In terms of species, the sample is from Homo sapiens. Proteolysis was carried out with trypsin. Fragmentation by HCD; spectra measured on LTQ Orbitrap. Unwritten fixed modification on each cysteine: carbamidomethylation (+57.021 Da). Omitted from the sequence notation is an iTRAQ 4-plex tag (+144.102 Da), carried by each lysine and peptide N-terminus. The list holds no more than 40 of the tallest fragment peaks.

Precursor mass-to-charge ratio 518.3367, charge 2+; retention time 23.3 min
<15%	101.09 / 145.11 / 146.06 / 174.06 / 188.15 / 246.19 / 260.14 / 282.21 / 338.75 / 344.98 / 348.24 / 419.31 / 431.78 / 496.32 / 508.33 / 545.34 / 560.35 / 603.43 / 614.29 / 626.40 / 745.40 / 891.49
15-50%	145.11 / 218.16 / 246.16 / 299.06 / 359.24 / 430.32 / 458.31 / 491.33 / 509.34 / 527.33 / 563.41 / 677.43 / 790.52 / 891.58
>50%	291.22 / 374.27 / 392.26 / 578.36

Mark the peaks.
578.36 y4, 392.26 y2, 291.22 y1, 677.43 y5, 491.33 y3, 458.31 b3, 430.32 a3, 790.52 y6, 145.11 intact tag, 359.24 b2, 527.33 b4-H2O, 218.16 a1, 509.34 parent-H2O++, 246.16 b1, 626.40 b5-H2O, 560.35 y4-H2O, 545.34 b4

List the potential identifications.
TLVSVTK (prob. 99%)

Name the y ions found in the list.
y1, y2, y3, y4, y5 and y6.

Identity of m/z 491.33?
m/z 491.33 corresponds to y3, i.e. the last 3 residues (VTK), charge 1+.